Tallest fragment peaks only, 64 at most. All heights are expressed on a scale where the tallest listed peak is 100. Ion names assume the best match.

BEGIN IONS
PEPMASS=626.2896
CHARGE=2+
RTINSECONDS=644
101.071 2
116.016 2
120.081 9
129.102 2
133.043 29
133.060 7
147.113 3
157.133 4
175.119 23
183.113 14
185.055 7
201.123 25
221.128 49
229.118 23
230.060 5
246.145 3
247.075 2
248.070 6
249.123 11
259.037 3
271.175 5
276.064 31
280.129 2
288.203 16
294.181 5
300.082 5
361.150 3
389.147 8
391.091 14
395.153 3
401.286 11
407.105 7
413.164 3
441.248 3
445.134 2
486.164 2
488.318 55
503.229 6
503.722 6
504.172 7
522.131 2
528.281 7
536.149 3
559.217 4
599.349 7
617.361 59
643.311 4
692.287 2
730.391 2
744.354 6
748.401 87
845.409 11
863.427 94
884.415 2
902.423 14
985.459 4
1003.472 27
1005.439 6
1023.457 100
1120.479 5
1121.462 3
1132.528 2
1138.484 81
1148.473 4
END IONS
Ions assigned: [(175.119, "y1 +R"), (288.203, "y2 +I"), (401.286, "y3 +I"), (488.318, "y4 +S"), (617.361, "y5 +E"), (748.401, "y6 +M"), (863.427, "y7 +D"), (1023.457, "y8 +C[+57.0215]"), (1138.484, "y9 +D"), (229.118, "b2 +LD"), (389.147, "b3 +C[+57.0215]"), (504.172, "b4 +D"), (271.175, "y2-17"), (599.349, "y5-18"), (730.391, "y6-18"), (845.409, "y7-18"), (1005.439, "y8-18"), (503.229, "y8-18(2+)"), (503.722, "y8-17(2+)"), (1120.479, "y9-18"), (1121.462, "y9-17"), (486.164, "b4-18"), (201.123, "a2"), (361.150, "a3"), (247.075, "internal-DM"), (248.070, "internal-DC[+57.0215]-28"), (276.064, "internal-DC[+57.0215]"), (391.091, "internal-DC[+57.0215]D"), (407.105, "internal-C[+57.0215]DM"), (522.131, "internal-DC[+57.0215]DM"), (536.149, "internal-C[+57.0215]DME"), (133.043, "imm(C(cam))")]
Candidate peptides:
- LDC[+57.0215]DMESIIR - 0.99
Modified residues: carbamidomethylation on C3
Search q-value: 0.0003
Stretches of unproven order: none

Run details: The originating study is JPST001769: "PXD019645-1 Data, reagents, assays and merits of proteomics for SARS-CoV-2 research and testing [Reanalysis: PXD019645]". Protease used: trypsin. Data acquired on Orbitrap Fusion Lumos.